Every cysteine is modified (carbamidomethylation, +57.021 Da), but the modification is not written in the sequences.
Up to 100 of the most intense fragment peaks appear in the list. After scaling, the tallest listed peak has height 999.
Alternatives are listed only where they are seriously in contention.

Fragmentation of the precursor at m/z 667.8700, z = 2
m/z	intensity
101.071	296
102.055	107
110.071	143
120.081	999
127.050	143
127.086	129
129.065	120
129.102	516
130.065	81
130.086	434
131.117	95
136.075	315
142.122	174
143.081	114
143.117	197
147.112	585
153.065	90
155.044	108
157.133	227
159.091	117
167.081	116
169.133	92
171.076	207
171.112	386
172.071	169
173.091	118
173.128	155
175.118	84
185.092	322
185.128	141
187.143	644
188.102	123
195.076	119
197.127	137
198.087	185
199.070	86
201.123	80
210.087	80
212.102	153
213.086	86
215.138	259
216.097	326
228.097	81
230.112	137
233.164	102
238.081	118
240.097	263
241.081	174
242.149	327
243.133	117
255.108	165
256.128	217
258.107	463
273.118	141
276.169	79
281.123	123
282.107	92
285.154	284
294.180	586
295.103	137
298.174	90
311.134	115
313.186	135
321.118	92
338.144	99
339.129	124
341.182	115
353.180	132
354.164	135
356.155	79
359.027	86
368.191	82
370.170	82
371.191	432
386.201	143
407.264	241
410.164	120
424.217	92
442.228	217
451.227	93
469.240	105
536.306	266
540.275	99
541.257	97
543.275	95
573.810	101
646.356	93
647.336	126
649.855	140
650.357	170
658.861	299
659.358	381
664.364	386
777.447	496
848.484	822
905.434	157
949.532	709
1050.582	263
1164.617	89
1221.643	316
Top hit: IGNTTAIQELFK
Est. probability: 99%
Lower-ranked matches: nothing close
Mods: none | Calculated monoisotopic mass: 1333.7242 Da | Error: +1.0 ppm | Intensity explained: 66% | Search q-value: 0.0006 | Neutral mass: 1333.725 Da | Peptide ends: one end was not made by the enzyme | Residues whose order the peaks leave open: none
Fragment matches: 101.071 immonium Q | 102.055 immonium E | 120.081 immonium F | 129.102 y1-18 | 130.086 y1-17 | 143.117 a2 | 147.112 y1 | 157.133 AI-28 internal | 171.112 b2 | 172.071 GN internal | 173.091 TA internal | 185.128 AI internal | 188.102 NT-28 internal | 198.087 NT-18 internal | 215.138 EL-28 internal | 216.097 NT internal | 230.112 QE-28 internal | 240.097 QE-18 internal | 242.149 IQ internal | 243.133 EL internal | 255.108 GNT-18 internal | 258.107 QE internal | 273.118 GNT internal | 276.169 y2-18 | 285.154 b3 | 294.180 y2 | 313.186 AIQ internal | 353.180 IQE-18 internal | 368.191 b4-18 | 371.191 IQE internal | 386.201 b4 | 407.264 y3 | 442.228 AIQE internal | 469.240 b5-18 | 536.306 y4 | 540.275 b6-18 | 541.257 b6-17 | 573.810 y10-18^2 | 646.356 y5-18 | 647.336 y5-17 | 658.861 precursor-18^2 | 659.358 precursor-17^2 | 664.364 y5 | 777.447 y6 | 848.484 y7 | 949.532 y8 | 1050.582 y9 | 1164.617 y10 | 1221.643 y11

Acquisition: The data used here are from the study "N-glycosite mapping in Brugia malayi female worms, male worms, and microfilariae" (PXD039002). Source organism: Brugia malayi. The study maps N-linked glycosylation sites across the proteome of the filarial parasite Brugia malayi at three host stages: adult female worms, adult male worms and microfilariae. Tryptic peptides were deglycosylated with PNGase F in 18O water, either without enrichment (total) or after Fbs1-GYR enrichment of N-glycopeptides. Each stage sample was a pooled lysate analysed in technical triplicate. Conditions of this sample: material: microfilariae; time: microfilariae; treatment: PNGase F deglycosylation in 18O water; extract: total tryptic peptides (no enrichment). Enzyme: trypsin. Fragmentation was carried out by HCD, with Q Exactive as the instrument.